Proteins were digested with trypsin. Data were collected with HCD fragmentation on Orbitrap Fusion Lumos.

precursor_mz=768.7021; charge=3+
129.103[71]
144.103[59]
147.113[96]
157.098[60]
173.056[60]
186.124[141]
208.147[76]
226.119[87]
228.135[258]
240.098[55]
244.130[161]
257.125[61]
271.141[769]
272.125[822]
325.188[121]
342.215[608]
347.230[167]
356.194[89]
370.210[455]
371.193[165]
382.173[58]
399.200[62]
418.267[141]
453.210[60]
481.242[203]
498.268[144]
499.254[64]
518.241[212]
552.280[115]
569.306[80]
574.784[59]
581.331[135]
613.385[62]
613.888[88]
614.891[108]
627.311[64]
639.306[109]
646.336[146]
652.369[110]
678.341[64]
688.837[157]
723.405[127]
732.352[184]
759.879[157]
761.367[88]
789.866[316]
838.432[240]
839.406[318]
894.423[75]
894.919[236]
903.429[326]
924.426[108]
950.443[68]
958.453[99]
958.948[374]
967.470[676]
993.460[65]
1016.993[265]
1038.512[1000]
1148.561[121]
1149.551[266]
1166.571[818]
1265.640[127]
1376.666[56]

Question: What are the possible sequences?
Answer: DGVVQQVDSPQNLYDKPC(cam)NK
Confidence in the match: 0.99

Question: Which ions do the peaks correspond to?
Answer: 129.103 = y1-H2O, 147.113 = y1, 157.098 = internal-GV, 173.056 = b2, 226.119 = internal-PQ, 228.135 = internal-VQ, 244.130 = a3, 257.125 = internal-QQ, 272.125 = b3, 356.194 = internal-VQQ, 371.193 = b4, 481.242 = b5-H2O, 499.254 = b5, 518.241 = y4, 627.311 = b6, 646.336 = y5, 688.837 = y11²⁺, 732.352 = y12²⁺, 761.367 = y6, 789.866 = y13²⁺, 839.406 = y14²⁺, 894.423 = y15-H2O²⁺, 894.919 = y15-NH3²⁺, 903.429 = y15²⁺, 924.426 = y7, 958.453 = y16-H2O²⁺, 958.948 = y16-NH3²⁺, 1016.993 = y17²⁺, 1376.666 = y11

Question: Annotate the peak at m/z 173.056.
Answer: For m/z 173.056, the assignment is b2: the first 2 residues (DG), charge 1+.

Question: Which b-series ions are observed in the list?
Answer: b2, b3, b4, b5 and b6.

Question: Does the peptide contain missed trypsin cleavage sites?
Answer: The peptide contains none.